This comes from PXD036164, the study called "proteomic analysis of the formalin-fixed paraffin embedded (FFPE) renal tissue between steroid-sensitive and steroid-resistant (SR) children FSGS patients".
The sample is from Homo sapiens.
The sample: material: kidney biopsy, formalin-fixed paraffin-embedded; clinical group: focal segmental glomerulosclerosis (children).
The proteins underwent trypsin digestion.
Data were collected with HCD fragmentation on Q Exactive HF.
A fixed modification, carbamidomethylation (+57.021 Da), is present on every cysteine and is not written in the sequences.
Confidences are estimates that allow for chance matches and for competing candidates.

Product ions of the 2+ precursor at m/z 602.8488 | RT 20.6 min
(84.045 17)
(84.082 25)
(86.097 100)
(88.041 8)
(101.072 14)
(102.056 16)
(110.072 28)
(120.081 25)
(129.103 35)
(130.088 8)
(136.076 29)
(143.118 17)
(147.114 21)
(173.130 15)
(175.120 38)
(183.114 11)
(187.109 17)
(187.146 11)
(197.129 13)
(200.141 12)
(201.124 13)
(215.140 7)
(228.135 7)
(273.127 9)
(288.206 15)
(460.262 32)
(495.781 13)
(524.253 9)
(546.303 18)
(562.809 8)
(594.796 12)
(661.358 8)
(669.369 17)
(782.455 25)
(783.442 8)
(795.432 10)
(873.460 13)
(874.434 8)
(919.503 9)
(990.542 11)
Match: ITAHLVH(ox)ELR
Posterior probability: 70%
Peak assignments: 86.097 = L/I immonium; 175.120 = y1; 460.262 = y7^2; 110.072 = H immonium; 782.455 = y6; 546.303 = y9^2; 669.369 = y5; 84.045 = E-H2O immonium; 102.056 = E immonium; 288.206 = y2; 495.781 = y8^2; 197.129 = b2-H2O; 187.146 = a2; 990.542 = y8; 919.503 = y7; 215.140 = b2